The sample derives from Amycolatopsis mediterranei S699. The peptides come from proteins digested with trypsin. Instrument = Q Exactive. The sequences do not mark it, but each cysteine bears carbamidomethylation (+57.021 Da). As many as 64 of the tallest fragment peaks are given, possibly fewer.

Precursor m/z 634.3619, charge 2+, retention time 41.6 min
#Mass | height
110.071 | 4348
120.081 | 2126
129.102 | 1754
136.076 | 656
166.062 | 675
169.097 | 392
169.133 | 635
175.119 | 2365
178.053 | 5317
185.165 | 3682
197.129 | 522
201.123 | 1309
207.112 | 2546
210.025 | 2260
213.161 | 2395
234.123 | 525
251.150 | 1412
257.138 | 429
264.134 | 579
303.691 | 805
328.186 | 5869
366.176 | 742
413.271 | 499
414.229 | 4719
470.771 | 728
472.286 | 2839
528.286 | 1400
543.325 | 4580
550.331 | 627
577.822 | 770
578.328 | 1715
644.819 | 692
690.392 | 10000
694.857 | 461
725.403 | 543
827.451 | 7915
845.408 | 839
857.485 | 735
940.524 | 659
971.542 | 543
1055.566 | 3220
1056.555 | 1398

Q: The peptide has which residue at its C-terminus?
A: Arginine (R).

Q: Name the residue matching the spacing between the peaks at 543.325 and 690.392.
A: The separation is 147.067, consistent with phenylalanine (F) at residue mass 147.068.

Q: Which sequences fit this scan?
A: IVDIHFAPSIR (confidence 99%)

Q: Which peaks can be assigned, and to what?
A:
110.071	H immonium
120.081	F immonium
169.097	internal AP
175.119	y(1)
185.165	a(2)
201.123	internal SI
213.161	b(2)
251.150	internal IH
328.186	b(3)
366.176	internal DIH
414.229	y(7)^2
470.771	y(8)^2
472.286	y(4)
528.286	y(9)^2
543.325	y(5)
550.331	a(5)
577.822	y(10)^2
578.328	b(5)
690.392	y(6)
725.403	b(6)
827.451	y(7)
1055.566	y(9)

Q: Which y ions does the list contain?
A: y1, y4, y5, y6, y7, y8, y9 and y10.

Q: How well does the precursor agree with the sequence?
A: By calculation the m/z is 634.3615, which means an error of +0.6 ppm.